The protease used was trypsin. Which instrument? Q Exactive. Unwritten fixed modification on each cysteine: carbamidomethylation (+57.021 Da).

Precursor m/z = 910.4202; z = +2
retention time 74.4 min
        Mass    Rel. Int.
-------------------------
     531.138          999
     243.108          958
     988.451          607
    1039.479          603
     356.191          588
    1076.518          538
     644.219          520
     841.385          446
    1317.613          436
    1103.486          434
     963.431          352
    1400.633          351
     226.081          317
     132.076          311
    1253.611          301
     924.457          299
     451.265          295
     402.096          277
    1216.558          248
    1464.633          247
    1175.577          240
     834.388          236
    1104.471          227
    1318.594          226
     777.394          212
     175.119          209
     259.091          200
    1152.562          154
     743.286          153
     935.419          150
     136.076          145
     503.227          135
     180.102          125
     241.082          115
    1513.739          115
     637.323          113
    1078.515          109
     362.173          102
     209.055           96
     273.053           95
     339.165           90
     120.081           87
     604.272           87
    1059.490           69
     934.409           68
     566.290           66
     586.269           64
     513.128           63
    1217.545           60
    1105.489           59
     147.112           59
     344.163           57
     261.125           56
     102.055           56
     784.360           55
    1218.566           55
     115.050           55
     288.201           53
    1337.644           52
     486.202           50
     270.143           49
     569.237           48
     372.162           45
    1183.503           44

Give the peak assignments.
ion	m/z
immonium F	120.081
immonium Y	136.076
y1	175.119
b2-NH3	226.081
b2	243.108
internal LM[Oxidation]	261.125
y2	288.201
b3-NH3	339.165
internal LM[Oxidation]T-H2O	344.163
b3	356.191
internal LM[Oxidation]T	362.173
y3	451.265
b4-NH3	486.202
b4	503.227
y4	566.290
b5-H2O	586.269
b5	604.272
y5	637.323
y6	784.360
y7	841.385
y8-CH4SO	924.457
y8	988.451
y9-CH4SO	1039.479
y9	1103.486
y10-CH4SO	1152.562
b10	1183.503
y10	1216.558
y11-CH4SO	1253.611
y11	1317.613
y12	1464.633
y13-CH4SO	1513.739

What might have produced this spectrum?
#1 NQLM[Oxidation]TLDFGM[Oxidation]ADYLR [0.99]

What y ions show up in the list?
y1, y2, y3, y4, y5, y6, y7, y8, y9, y10, y11 and y12.